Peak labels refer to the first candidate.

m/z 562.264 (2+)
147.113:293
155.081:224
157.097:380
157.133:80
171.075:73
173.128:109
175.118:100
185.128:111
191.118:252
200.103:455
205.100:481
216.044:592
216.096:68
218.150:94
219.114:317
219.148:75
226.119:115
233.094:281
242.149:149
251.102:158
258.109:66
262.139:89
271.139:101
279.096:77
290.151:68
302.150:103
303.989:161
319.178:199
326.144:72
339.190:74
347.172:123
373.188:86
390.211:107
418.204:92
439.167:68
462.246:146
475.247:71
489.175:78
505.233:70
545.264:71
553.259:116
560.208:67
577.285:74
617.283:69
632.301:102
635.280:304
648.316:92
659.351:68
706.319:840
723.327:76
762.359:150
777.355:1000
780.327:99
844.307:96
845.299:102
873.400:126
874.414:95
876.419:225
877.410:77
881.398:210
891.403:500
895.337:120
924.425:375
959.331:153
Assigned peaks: 147.113 [y1] | 218.150 [y2] | 475.247 [y4] | 635.280 [y5] | 706.319 [y6] | 777.355 [y7] | 924.425 [y8] | 200.103 [b3] | 347.172 [b4] | 418.204 [b5] | 319.178 [a4] | 390.211 [a5] | 553.259 [prec-H2O 2+] | 290.151 [int(AFA)] | 489.175 [int(AC[Carbamidomethyl]QE)]
Candidate: AGAFAAC[Carbamidomethyl]QEAK (confidence 0.99)
Modified residues: carbamidomethylation on C7 | Bonds covered: 7 of 10 | From protein: E3 ubiquitin-protein ligase (UBR1, E1BIW0) | Position in protein: 273-283 | Precursor neutral mass: 1122.513 Da | Order not shown by the fragments: A1-A3, Q8-E9

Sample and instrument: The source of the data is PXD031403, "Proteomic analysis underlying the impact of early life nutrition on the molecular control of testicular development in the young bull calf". Derived from Bos taurus. Sample conditions: material: testes parenchyma. The digest was prepared with trypsin. The spectra come from Q Exactive, and fragmentation was by HCD.